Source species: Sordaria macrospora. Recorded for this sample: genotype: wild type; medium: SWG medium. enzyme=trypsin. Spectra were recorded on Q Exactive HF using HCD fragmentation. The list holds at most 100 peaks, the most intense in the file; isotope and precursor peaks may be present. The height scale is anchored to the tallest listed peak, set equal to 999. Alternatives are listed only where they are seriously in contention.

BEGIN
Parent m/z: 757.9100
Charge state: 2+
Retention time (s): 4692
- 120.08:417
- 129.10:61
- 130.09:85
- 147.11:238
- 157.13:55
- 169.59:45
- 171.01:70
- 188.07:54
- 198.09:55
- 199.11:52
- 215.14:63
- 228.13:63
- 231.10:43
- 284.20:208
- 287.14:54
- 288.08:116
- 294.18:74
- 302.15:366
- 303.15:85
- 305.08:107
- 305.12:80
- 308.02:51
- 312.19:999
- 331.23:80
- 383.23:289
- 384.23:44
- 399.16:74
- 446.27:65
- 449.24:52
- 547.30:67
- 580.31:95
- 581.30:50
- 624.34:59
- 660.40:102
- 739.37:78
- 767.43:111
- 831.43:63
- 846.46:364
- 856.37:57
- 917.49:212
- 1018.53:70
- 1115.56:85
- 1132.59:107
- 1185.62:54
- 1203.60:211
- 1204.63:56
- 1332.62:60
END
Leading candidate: (fo)-GLLANTAGELTDAIK
Estimated confidence: 85%
Chemical formula: C65H111N17O24 | Calculated monoisotopic mass: 1513.7988 Da | Mass error: +4.4 ppm | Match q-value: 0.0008 | Protein: Pyruvate decarboxylase (SMACR_03633, A0A8S9A2M8) | Location: 321-335 | Species: Sordaria macrospora | Observed mass: 1513.805 Da | Residues the ladder does not order: G1-L2, G8-E9, A13-I14
Identified fragments:
129.10	y1-H2O+
130.09	y1-NH3+
147.11	y1+
199.11	b2+
215.14	int(LT)
284.20	a3+
287.14	int(ANT)
294.18	b3-H2O+
312.19	b3+
331.23	y3+
383.23	b4+
446.27	y4+
547.30	y5+
580.31	b6-H2O+
581.30	b6-NH3+
660.40	y6+
846.46	y8+
917.49	y9+
1018.53	y10+
1115.56	y11-NH3+
1132.59	y11+
1185.62	y12-H2O+
1203.60	y12+